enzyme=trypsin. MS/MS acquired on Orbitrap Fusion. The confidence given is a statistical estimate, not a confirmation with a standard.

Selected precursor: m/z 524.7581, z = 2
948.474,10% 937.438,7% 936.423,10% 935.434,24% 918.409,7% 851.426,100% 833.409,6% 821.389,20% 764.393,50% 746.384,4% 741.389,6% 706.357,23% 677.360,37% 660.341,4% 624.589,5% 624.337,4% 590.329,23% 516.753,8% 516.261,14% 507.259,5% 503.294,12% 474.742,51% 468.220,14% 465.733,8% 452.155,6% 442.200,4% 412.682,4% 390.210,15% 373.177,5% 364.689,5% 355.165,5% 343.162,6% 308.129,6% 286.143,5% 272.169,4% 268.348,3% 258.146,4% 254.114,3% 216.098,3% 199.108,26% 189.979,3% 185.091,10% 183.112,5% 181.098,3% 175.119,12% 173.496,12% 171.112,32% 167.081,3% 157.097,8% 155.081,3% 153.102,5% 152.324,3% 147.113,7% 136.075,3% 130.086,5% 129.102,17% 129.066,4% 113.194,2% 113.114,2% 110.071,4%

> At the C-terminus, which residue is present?
That is lysine (K).

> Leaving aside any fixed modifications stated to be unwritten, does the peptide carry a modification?
Yes, list carboxymethylation on C7.

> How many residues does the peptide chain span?
It has 8 residues.

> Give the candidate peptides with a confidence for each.
INDIREC[Carboxymethyl]K
Conf.: 98%

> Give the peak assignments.
129.102 (y1-H2O) | 130.086 (y1-NH3) | 147.113 (y1) | 308.129 (y2) | 343.162 (b3) | 468.220 (y7 2+) | 706.357 (y5) | 741.389 (b6) | 821.389 (y6) | 918.409 (y7-NH3) | 935.434 (y7)
Looks chimeric with: TPSSSSLSQR (2+, m/z 525.26): 175.119 (y1) | 199.108 (b2) | 286.143 (b3) | 390.210 (y3) | 503.294 (y4) | 590.329 (y5) | 677.360 (y6) | 764.393 (y7) | 851.426 (y8) | 948.474 (y9)